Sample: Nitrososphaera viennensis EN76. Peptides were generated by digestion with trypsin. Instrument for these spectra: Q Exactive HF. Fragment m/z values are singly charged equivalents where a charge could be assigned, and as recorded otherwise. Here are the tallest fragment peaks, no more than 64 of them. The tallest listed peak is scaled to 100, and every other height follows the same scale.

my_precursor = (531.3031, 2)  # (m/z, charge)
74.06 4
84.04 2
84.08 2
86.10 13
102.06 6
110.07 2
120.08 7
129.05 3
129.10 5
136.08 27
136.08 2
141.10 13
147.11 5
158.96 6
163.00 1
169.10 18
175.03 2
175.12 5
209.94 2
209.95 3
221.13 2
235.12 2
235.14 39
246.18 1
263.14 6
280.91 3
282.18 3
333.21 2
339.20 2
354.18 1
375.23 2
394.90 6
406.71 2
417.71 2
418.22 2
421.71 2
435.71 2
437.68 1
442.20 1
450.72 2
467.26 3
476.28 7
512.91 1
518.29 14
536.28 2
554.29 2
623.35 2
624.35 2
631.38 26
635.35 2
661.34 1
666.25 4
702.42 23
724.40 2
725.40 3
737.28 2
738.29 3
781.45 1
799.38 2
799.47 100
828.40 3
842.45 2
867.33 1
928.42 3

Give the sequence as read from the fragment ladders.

The neutral mass calculated from the precursor m/z 531.3031 and charge 2+ is 1060.592 Da.

y ions in order from the C-terminus, measured from water plus a proton (19.018):
y1 147.11: +128.09 = K
y2 246.18: +99.07 = V
y3 333.21: +87.03 = S
y5 518.29: +185.08 = possibly A + N, or G + Q
y6 631.38: +113.09 = L/I
y7 702.42: +71.04 = A
y8 799.47: +97.05 = P
Subtracting the last y ion from MH+: 262.13 = possibly V + Y

That gives {262.13}PAL{185.08}SVK; these steps do not settle the rest. I and L are not distinguished.

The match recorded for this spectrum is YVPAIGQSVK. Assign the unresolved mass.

262.13 = YV (calculated 262.132)
185.08 = GQ (calculated 185.080)
Calculated mass 1060.592 Da; observed 1060.592 Da.

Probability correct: 0.99
Peak assignments: 799.47: y8+; 235.14: a2+; 136.08: Imm-Y; 631.38: y6+; 702.42: y7+; 169.10: int. PA; 518.29: y5+; 141.10: int. PA-CO; 86.10: Imm-L/I; 263.14: b2+; 129.10: y1-H2O+; 147.11: y1+; 467.26: int. PAIGQ; 282.18: int. PAI; 84.04: Imm-Q-NH3; 333.21: y3+; 84.08: Imm-K-NH3; 554.29: int. PAIGQS; 339.20: int. PAIG; 781.45: y8-H2O+; 246.18: y2+